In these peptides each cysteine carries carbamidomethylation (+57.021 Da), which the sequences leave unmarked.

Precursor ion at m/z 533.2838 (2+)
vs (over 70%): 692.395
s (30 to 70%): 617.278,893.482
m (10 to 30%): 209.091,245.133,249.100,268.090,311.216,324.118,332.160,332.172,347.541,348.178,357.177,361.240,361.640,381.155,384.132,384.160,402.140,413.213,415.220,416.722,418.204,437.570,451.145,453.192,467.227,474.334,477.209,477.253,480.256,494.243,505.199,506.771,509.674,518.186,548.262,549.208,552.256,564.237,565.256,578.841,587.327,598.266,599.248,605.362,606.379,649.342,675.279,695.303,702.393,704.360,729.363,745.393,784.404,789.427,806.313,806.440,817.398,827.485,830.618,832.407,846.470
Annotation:
m/z 361.240: y3
m/z 474.334: y4
m/z 605.362: y5
m/z 692.395: y6
m/z 806.440: y7
m/z 893.482: y8
m/z 789.427: y7-NH3
m/z 332.160: internal SML
Match: ATSNSMLTLK (confidence 99%)
Chemical formula: C44H80N12O16S | Theoretical neutral mass: 1064.5536 Da | From protein: Immunoglobulin V-set domain-containing protein (A0A674EJ07) | Position in protein: 53-62 | Precursor neutral mass: 1064.553 Da | Stretches of unproven order: A1-T2, T8-K10

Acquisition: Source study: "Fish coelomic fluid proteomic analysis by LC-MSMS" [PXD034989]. Protease: trypsin. Acquisition was done on timsTOF Pro.